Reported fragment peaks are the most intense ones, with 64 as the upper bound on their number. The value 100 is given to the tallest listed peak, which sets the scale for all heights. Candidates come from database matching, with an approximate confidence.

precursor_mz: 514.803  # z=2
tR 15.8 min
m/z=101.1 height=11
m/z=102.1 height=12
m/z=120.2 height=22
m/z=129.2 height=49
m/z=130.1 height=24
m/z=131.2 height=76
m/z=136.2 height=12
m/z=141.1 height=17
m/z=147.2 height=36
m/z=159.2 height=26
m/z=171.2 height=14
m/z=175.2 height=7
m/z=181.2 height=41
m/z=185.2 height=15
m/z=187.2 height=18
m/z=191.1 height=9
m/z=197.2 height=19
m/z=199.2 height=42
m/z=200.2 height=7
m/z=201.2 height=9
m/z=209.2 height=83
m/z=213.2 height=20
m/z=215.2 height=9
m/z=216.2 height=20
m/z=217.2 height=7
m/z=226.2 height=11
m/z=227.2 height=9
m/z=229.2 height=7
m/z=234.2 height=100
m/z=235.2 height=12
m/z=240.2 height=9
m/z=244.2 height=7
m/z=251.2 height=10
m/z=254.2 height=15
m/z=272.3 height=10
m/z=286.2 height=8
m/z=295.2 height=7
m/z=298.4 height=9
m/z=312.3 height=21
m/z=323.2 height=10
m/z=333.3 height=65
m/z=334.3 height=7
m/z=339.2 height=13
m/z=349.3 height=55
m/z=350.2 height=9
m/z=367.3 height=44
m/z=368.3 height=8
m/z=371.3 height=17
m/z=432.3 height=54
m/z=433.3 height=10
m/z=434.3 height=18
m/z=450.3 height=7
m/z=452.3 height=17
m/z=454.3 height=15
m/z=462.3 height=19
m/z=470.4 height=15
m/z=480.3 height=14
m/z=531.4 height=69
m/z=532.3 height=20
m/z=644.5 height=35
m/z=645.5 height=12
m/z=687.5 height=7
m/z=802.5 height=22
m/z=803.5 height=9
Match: EPGTIVVVSK
Est. probability: 99%
Elemental formula: C46H81N11O15
Labelled peaks: a1 (102.1) | y1-H2O (129.2) | y1 (147.2) | a2 (199.2) | b2-H2O (209.2) | y2-H2O (216.2) | b2 (227.2) | y2 (234.2) | y3 (333.3) | b4-H2O (367.3) | y4 (432.3) | y4 M+1 (433.3) | y9^2 (450.3) | b5-H2O (480.3) | y5 (531.4) | y5 M+1 (532.3) | y6 (644.5) | y6 M+1 (645.5) | y8 (802.5) | y8 M+1 (803.5)

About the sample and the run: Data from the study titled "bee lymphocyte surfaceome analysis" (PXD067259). Source organism: Apis mellifera. Conditions of this sample: material: hemocytes; extract: cell-surface tryptic shaving peptides. The proteins underwent trypsin digestion. Instrument: Orbitrap Exploris 240; fragmentation: HCD. Fragments were measured at unit resolution, so match them within 0.5 m/z.